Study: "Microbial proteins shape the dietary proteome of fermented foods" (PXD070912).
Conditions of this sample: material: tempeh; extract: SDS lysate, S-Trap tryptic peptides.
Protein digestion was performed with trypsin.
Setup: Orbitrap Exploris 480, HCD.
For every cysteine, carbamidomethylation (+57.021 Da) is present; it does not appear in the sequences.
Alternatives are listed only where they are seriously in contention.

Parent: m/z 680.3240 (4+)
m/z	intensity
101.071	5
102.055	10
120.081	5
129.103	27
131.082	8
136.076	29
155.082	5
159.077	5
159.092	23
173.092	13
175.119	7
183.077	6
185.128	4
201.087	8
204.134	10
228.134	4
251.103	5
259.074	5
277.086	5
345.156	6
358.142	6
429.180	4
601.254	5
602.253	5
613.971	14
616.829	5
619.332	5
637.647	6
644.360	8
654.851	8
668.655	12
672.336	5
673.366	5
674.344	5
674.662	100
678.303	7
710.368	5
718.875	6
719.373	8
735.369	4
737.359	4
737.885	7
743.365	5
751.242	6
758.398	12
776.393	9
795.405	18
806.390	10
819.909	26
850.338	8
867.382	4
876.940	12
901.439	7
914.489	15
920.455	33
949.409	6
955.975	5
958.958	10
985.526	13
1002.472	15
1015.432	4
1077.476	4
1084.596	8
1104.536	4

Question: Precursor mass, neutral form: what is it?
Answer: 2717.267 Da, calculated as (m/z − 1.00728) × 4.

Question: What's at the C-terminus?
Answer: R (arginine).

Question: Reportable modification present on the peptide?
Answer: Yes, this peptide carries deamidation on N8.

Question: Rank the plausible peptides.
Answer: SAWEQISN(+0.98)YSDQATQGVKEKYER
Estimated confidence: 98%

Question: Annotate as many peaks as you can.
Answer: 101.071 -> Q immonium, 102.055 -> E immonium, 131.082 -> a2, 136.076 -> Y immonium, 159.077 -> b2, 159.092 -> W immonium, 175.119 -> y1, 345.156 -> b3, 602.253 -> b5, 619.332 -> y10 2+, 654.851 -> y11 2+, 668.655 -> y17 3+, 710.368 -> y12-NH3 2+, 718.875 -> y12 2+, 719.373 -> y12 2+ 13C, 776.393 -> y13 2+, 819.909 -> y14 2+, 901.439 -> y15 2+, 958.958 -> y16 2+, 1002.472 -> y17 2+

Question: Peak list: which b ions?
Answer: b2, b3 and b5.

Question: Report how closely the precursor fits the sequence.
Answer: Expected m/z 680.3215; deviation +3.7 ppm.

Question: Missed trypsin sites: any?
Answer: 2; cleavage was missed after K18 and K20.